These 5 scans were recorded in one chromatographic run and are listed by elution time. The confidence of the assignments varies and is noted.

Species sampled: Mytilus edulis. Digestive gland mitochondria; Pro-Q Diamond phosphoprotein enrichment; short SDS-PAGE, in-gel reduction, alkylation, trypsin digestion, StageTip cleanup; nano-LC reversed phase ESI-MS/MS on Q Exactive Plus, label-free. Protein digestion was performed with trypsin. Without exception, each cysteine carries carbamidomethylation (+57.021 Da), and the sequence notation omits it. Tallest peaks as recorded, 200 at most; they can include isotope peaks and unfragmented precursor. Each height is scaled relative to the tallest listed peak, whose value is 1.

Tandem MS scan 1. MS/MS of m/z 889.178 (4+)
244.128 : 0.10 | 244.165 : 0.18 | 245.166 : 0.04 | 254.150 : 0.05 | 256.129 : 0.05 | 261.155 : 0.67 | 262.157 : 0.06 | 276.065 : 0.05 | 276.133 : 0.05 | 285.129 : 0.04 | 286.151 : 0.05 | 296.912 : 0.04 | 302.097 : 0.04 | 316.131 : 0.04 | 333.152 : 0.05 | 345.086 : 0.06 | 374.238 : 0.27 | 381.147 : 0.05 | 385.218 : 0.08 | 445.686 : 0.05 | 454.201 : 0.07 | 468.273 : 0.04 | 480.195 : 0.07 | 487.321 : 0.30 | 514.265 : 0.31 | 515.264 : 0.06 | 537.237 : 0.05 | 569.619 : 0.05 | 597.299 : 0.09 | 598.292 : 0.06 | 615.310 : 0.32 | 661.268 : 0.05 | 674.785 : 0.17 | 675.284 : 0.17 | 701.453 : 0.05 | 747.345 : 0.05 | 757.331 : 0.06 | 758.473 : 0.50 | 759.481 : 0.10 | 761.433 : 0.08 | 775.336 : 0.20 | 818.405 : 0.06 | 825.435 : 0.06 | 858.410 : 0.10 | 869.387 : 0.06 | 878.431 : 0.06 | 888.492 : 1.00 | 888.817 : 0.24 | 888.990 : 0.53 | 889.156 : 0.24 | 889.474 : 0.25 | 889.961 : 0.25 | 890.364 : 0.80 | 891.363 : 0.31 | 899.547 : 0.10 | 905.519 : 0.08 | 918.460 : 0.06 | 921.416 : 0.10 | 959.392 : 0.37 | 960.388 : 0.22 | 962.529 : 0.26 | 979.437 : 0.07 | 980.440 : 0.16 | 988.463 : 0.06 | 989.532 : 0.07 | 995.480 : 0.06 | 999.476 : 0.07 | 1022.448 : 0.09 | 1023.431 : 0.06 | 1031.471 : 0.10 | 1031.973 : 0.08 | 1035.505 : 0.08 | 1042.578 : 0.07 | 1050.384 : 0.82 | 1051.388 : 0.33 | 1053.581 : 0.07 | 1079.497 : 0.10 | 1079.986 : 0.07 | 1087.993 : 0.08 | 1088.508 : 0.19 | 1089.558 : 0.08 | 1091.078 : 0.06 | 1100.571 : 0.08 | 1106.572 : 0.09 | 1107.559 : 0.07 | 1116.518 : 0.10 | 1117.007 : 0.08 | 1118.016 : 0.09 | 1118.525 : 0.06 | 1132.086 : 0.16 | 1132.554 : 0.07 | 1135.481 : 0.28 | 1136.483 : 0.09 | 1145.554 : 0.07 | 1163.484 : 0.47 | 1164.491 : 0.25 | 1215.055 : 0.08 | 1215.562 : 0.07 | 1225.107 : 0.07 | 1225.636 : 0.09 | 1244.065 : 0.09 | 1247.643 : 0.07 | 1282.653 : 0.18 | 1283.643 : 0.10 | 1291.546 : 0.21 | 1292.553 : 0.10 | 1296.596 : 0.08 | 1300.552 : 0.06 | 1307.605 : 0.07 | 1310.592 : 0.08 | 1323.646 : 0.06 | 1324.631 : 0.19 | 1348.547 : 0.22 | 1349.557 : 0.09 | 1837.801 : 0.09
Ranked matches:
* REVETCDCLQGFQLTHSLGGGTGSGM[Oxidation]GTLLINK at M+1: 99%
Mods: oxidation on M26 | Explained intensity: 51% | Source protein: Tubulin beta chain (MEDL_33611, A0A8S3SIJ5)
Fragment ions: 1050.384 b8; 261.155 y2; 758.473 y7; 1163.484 b9; 1051.388 b8 iso1; 615.310 b5; 514.265 b4; 487.321 y4; 1135.481 a9; 374.238 y3; 962.529 y9; 1164.491 b9 iso1; 1348.547 b11; 1291.546 b10; 775.336 b6; 244.165 y4^2; 675.284 b11^2 iso1; 674.785 b11^2; 1116.518 b19^2; 244.128 y2-17; 1292.553 b10 iso1; 1079.497 b18-17^2; 1031.471 b17^2; 759.481 y7 iso1; 597.299 b5-18; 1106.572 y11; 1837.801 b15; 1244.065 b23-17^2; 1022.448 b17-18^2; 1136.483 a9 iso1; 1349.557 b11 iso1; 1031.973 b17^2 iso1; 1087.993 b18^2; 385.218 b3; 1215.055 b22-18^2; 1089.558 y11-17; 905.519 y8; 1247.643 y13-17; 979.437 b16-17^2; 1215.562 b22-18^2 iso1; 1323.646 y26-17^2; 757.331 b6-18; 262.157 y2 iso1; 598.292 b5-17; 515.264 b4 iso1; 701.453 y6; 276.133 int FQ; 276.065 int CD; 747.345 a6; 445.686 b7^2; 333.152 int QGF; 286.151 b2

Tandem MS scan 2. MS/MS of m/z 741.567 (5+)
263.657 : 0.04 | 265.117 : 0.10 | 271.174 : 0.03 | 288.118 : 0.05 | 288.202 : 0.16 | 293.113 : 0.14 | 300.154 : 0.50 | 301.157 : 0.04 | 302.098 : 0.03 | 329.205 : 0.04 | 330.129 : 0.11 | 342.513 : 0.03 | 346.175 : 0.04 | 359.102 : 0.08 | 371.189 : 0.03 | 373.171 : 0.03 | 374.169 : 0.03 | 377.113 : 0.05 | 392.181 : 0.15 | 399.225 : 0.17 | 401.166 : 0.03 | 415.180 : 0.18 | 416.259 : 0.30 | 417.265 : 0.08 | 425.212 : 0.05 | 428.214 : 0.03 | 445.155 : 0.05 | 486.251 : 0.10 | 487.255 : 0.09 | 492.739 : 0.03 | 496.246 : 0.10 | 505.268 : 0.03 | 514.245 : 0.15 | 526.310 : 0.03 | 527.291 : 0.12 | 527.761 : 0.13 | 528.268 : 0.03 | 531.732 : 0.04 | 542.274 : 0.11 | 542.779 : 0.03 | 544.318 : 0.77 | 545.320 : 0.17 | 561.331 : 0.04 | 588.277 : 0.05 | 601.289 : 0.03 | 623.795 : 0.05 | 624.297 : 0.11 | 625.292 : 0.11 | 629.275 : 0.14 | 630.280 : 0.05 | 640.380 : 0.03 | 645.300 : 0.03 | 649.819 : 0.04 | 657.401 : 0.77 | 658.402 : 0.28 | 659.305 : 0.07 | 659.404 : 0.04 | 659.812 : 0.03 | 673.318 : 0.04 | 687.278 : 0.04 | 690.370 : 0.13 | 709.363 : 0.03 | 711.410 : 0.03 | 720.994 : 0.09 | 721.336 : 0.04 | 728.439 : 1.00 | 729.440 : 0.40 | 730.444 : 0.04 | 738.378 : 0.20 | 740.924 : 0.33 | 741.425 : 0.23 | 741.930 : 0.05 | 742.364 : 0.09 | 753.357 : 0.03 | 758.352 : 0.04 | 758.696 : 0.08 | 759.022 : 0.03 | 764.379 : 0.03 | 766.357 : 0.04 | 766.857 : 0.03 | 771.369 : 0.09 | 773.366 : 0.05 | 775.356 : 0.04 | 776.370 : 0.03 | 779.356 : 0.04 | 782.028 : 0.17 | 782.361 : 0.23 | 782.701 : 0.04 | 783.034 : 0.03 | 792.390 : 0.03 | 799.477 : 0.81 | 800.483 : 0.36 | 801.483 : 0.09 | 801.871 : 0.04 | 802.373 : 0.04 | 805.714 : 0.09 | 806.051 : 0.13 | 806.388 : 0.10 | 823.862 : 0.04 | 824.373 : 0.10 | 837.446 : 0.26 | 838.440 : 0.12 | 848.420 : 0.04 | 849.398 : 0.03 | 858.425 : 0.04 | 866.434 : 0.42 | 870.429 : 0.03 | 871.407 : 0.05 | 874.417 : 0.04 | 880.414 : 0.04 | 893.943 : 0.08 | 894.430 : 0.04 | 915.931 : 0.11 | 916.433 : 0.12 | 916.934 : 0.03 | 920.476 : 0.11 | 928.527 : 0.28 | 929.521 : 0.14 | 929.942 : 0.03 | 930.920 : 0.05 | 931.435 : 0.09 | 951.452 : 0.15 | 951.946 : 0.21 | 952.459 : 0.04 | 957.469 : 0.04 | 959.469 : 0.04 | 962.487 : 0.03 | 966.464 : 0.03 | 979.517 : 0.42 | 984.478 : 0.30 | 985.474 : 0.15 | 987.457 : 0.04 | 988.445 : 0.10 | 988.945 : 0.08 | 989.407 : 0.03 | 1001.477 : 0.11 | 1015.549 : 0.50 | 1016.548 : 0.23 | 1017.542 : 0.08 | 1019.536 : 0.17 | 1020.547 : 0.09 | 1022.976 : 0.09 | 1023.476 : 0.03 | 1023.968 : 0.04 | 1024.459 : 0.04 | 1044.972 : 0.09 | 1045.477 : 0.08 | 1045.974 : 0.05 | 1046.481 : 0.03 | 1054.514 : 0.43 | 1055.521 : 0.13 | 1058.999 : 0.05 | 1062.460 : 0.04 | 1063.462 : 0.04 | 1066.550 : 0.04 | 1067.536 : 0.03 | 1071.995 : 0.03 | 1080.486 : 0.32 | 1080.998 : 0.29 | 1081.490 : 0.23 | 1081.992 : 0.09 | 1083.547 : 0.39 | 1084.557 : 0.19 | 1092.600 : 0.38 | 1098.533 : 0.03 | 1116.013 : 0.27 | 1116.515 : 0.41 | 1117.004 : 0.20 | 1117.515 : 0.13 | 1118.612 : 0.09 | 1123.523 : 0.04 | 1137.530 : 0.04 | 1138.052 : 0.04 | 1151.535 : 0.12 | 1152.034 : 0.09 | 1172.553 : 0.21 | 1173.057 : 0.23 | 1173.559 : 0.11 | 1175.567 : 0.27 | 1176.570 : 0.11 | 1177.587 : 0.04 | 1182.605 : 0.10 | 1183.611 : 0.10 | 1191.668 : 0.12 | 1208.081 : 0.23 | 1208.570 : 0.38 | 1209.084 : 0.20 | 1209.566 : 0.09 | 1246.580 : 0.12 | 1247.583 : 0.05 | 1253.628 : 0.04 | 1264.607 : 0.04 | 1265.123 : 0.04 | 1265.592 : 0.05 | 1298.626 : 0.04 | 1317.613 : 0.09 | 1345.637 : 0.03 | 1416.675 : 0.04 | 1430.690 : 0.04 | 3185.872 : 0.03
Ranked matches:
* LADDVDLEQVASETHGHVGADLAALCSEAALQQIR at M+1: 99%
Mods: only the fixed ones | Explained intensity: 44% | Source protein: VCP (MEDL_2453, A0A8S3PVZ6)
Fragment ions: 728.439 y6; 799.477 y7; 657.401 y5; 544.318 y4; 300.154 b3; 1015.549 y9; 729.440 y6 iso1; 800.483 y7 iso1; 1080.486 b21^2; 416.259 y3; 658.402 y5 iso1; 928.527 y8; 1175.567 y10; 1208.081 b24^2; 1173.057 b23^2 iso1; 782.361 b23^3 iso1; 1016.548 y9 iso1; 1172.553 b23^2; 415.180 b4; 545.320 y4 iso1; 782.028 b23^3; 288.202 y2; 514.245 b5; 629.275 b6; 806.051 b24^3 iso1; 527.291 y4-17; 330.129 int DDV; 1173.559 b23^2 iso2; 1176.570 y10 iso1; 486.251 a5; 806.388 b24^3 iso2; 805.714 b24^3; 1022.976 b20^2; 801.483 y7 iso2; 359.102 int CSE-18; 417.265 y3 iso1; 871.407 b8; 288.118 int ASE; 377.113 int CSE; 445.155 int DDVD; 630.280 b6 iso1; 1264.607 b25^2; 301.157 b3 iso1; 329.205 y5^2; 659.404 y5 iso2; 730.444 y6 iso2; 987.457 b19^2; 758.352 b22^3; 782.701 b23^3 iso2; 428.214 int EQVA; 526.310 y4-18; 1023.476 b20^2 iso1; 371.189 int LEQ; 1098.533 b10; 711.410 y6-17; 271.174 y2-17; 302.098 int ADD; 783.034 b23^3 iso3; 401.166 int ADDV; 640.380 y5-17

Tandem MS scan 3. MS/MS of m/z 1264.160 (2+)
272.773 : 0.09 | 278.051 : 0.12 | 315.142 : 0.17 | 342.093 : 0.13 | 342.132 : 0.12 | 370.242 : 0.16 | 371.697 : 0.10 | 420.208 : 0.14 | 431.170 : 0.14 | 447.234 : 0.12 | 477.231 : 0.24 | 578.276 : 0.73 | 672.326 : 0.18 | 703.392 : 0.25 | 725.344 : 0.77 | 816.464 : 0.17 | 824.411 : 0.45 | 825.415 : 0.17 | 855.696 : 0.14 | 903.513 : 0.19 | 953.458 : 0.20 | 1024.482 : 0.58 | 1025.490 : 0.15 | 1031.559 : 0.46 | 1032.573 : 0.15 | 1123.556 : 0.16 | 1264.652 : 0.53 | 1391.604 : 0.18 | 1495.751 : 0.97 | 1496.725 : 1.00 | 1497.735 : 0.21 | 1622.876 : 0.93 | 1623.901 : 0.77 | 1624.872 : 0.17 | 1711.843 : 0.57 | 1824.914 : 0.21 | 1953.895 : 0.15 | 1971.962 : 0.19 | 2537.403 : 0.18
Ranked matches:
* KIQWFLSQPFQVAEVFTGSEGK at M+1: 75%
* KIQWFLSQPFQ[Deamidated]VAEVFTGSEGK: 20%
Fragment ions under the best match: 1495.751 y14; 725.344 y7; 578.276 y6; 1024.482 y10; 1031.559 b8; 824.411 y8; 703.392 b5; 477.231 y5; 953.458 y9; 903.513 b7; 315.142 int QW; 816.464 b6; 825.415 y8 iso1; 1123.556 y11; 370.242 b3; 1025.490 y10 iso1; 420.208 y4; 447.234 int WFL

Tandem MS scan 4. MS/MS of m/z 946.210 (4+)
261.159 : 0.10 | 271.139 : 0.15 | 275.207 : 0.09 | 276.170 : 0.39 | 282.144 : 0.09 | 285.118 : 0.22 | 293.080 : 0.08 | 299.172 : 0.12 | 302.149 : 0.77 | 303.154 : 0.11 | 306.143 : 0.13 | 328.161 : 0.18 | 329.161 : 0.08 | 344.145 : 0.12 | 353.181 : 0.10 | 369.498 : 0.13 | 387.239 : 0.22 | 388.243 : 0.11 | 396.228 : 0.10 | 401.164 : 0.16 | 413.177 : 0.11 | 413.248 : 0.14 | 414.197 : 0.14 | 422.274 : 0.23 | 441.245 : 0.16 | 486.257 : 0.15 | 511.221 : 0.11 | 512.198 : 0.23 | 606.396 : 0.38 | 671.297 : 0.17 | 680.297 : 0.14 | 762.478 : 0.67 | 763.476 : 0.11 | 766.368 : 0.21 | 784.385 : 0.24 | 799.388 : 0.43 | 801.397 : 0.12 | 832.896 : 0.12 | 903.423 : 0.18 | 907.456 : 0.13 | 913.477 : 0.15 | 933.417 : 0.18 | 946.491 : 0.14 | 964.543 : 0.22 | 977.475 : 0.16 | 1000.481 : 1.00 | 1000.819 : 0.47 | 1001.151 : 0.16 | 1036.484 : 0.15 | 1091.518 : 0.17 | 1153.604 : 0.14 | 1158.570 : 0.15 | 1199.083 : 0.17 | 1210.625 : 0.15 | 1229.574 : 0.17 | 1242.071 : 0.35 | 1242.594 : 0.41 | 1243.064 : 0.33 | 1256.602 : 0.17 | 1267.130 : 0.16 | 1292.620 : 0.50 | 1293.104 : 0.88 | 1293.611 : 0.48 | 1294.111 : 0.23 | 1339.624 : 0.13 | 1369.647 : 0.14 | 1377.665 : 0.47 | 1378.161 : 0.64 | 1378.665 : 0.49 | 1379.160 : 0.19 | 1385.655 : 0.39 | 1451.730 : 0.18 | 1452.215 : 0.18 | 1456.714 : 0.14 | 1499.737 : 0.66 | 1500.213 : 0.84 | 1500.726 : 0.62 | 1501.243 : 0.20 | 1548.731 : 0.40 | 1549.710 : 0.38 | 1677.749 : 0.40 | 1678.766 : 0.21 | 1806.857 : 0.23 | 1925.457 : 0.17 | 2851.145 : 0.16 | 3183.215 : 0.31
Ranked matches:
* AAQGIDDIPFGITSNTDIFKEYEM[Dioxidation]ESDGVALFKK: 85%
* anything else: 15%
Mods: dioxidation on M24 | Explained intensity: 46% | Source protein: Protein disulfide-isomerase (MEDL_49254, A0A8S3TYR7)
Fragment ions: 302.149 int PFG; 762.478 y7; 1499.737 y26^2; 1378.161 y24^2 iso1; 1292.620 y22^2; 1378.665 y24^2 iso2; 1377.665 y24^2; 799.388 y20^3; 1548.731 y13; 1677.749 y14; 1385.655 y12; 606.396 y5; 1242.071 y21^2; 784.385 b8; 422.274 y3; 964.543 y9; 1678.766 y14 iso1; 766.368 b8-18; 1379.160 y24^2 iso3; 903.423 y15^2; 328.161 b4; 1199.083 b22^2; 671.297 b7; 1256.602 y11; 401.164 int GIDD; 441.245 b5; 271.139 b3; 1369.647 b14-17; 413.248 a5; 414.197 int QGID; 344.145 int IDD; 299.172 int QGI; 763.476 y7 iso1; 303.154 int PFG iso1; 275.207 y2; 329.161 b4 iso1

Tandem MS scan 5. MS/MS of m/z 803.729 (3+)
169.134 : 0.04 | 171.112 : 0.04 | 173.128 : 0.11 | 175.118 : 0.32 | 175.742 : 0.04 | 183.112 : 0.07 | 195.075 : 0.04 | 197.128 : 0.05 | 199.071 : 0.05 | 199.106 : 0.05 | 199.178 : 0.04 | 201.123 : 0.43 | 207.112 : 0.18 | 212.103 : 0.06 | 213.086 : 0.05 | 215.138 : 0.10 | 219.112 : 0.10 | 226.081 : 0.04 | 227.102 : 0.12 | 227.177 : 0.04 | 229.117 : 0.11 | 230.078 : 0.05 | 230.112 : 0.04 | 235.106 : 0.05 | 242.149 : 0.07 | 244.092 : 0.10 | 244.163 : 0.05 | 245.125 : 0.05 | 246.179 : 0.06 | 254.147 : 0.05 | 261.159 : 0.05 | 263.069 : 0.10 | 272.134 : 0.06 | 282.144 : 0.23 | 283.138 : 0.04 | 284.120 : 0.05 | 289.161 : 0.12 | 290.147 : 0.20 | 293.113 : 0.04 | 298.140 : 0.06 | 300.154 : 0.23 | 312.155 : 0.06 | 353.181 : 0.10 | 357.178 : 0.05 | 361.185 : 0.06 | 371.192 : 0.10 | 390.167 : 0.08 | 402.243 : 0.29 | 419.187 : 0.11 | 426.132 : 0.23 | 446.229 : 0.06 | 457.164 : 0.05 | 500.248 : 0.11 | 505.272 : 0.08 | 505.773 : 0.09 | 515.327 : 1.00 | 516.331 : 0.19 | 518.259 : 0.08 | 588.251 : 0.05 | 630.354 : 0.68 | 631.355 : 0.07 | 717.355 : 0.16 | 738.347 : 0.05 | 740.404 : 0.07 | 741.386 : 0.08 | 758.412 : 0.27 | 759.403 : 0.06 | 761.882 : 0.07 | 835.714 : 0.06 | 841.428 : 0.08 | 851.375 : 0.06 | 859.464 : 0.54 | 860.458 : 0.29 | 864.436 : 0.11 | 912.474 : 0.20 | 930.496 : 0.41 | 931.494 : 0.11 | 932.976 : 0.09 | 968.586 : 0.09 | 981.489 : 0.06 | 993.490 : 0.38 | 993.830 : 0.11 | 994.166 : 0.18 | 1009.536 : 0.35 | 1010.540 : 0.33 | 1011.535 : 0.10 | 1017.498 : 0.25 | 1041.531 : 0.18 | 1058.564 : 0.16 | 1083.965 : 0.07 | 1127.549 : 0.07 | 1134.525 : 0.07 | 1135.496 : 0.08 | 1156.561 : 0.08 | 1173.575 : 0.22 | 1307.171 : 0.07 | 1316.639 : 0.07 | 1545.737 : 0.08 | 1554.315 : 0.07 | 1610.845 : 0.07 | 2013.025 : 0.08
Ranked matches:
* EVAAFAQFGSDLDQATQN[Deamidated]LLNR: 99%
Mods: deamidation on N18 | Explained intensity: 54%
Fragment ions: 515.327 y4; 630.354 y5; 859.464 y7; 201.123 a2; 930.496 y8; 175.118 y1; 402.243 y3; 758.412 y6; 282.144 b3-18; 300.154 b3; 1173.575 y10; 290.147 int AAF; 516.331 y4 iso1; 1041.531 y9-17; 717.355 b7; 1058.564 y9; 289.161 y2; 500.248 b5-18; 931.494 y8 iso1; 229.117 b2; 371.192 b4; 219.112 int AF; 244.092 int DQ; 353.181 b4-18; 1156.561 y10-17; 518.259 b5; 741.386 y6-17; 1545.737 y14; 242.149 int VAA; 631.355 y5 iso1; 272.134 y2-17; 212.103 int TQ-18; 361.185 int AAFA; 357.178 int LDQ; 230.112 int TQ; 171.112 int VA